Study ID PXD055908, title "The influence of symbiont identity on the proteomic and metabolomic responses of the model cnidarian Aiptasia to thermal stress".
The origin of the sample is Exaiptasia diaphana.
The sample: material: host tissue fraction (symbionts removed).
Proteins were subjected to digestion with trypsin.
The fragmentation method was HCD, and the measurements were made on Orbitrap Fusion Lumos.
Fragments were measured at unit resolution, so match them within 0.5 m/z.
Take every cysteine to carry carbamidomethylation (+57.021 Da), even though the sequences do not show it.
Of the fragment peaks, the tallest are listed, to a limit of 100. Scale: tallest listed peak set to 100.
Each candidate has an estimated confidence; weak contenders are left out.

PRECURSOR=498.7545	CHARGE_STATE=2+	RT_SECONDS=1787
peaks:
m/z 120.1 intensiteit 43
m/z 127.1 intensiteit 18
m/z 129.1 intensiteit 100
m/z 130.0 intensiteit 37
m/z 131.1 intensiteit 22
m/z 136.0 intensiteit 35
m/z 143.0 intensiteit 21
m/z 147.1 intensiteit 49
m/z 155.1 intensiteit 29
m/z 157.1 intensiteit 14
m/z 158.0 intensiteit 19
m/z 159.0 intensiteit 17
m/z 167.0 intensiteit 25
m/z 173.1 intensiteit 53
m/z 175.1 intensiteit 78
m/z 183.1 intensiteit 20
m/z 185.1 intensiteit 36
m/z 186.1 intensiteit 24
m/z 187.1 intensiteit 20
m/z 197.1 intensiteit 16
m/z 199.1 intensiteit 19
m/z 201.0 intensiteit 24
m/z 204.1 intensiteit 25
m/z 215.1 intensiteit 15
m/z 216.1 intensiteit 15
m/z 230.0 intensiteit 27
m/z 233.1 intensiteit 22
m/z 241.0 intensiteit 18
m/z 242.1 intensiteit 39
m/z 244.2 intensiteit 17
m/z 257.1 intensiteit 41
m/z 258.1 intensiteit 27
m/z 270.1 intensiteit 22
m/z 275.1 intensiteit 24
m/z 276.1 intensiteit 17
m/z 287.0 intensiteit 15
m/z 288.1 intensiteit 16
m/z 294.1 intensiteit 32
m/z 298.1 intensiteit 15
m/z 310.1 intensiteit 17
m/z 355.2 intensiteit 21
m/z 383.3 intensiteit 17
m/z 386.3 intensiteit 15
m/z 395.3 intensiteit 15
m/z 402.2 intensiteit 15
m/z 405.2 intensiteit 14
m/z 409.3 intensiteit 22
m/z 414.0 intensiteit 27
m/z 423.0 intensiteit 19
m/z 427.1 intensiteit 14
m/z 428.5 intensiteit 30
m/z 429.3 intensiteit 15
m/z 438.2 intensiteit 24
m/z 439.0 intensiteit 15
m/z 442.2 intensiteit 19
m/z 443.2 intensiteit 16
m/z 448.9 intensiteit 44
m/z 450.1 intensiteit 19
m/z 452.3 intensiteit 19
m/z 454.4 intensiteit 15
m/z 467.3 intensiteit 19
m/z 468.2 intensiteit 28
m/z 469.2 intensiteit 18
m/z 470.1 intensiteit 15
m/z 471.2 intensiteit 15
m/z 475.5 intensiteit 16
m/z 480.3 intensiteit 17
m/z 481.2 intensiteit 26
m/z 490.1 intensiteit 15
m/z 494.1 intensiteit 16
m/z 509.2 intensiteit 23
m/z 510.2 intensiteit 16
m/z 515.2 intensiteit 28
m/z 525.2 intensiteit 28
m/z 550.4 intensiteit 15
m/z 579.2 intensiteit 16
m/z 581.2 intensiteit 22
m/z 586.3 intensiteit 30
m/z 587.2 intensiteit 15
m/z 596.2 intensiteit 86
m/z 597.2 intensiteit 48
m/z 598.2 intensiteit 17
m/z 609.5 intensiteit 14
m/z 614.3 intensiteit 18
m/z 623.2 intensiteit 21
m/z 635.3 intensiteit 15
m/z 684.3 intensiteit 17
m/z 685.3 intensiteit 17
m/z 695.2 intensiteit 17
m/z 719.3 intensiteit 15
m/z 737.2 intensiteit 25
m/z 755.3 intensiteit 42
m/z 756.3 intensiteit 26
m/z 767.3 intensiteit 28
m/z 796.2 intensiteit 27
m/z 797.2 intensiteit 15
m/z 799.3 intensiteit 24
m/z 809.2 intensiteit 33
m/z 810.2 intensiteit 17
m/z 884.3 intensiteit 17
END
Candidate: EASISAYAGK
P(correct): 0.99
Modified residues: none; Precursor mass error: +2.1 ppm; Explained intensity: 23%; Bonds covered: 8 of 9; From protein: Dihydrolipoyl dehydrogenase (A0A913XU62); Position in protein: 498-507; Organism: Exaiptasia diaphana; Neutral mass: 995.494 Da; Order not fixed by the main ion series: E1-A2
Assigned peaks: 147.1 y1; 204.1 y2; 275.1 y3; 438.2 y4; 509.2 y5; 596.2 y6; 201.0 b2; 288.1 b3; 129.1 y1-18; 257.1 y3-18; 183.1 b2-18; 270.1 b3-18; 383.3 b4-18; 173.1 a2; 136.0 Imm-Y